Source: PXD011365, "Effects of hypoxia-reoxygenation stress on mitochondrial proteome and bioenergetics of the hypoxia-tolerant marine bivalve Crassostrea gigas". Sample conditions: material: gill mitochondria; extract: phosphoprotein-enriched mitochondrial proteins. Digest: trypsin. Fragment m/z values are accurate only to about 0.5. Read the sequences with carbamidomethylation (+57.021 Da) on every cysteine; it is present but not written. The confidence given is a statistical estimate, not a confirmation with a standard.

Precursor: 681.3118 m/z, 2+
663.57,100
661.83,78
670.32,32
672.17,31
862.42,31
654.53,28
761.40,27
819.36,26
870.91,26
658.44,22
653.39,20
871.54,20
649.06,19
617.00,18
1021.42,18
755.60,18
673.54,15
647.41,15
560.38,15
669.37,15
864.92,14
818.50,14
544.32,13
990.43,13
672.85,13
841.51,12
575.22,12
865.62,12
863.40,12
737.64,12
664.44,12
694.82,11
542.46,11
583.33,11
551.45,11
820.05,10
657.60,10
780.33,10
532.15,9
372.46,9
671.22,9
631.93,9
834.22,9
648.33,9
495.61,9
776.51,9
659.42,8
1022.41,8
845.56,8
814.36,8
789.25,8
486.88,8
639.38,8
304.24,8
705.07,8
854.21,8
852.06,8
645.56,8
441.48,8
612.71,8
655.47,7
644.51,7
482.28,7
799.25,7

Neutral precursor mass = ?
First m/z − 1.00728, then × 2: 1360.609 Da.

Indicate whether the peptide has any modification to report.
No modifications to list.

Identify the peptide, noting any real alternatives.
ELEQTNDDLER, 0.99

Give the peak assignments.
- y2, 304.24
- b4-H2O, 482.28
- y8-H2O 2+, 486.88
- y4, 532.15
- y9 2+, 560.38
- b5-H2O, 583.33
- y10 2+, 617.00
- y5, 647.41
- parent-H2O 2+, 672.17
- y6, 761.40
- y7, 862.42
- y7 isotope, 863.40
- y8, 990.43

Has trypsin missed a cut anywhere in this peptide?
No site was missed.

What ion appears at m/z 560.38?
The peak at m/z 560.38 is y9 2+: the last 9 residues (EQTNDDLER), charge 2+.

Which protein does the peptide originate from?
Nuclear distribution protein nudE-like protein 1 (CGI_10000995, K1QN47), residues 115 to 125 (shared; other genes: 1).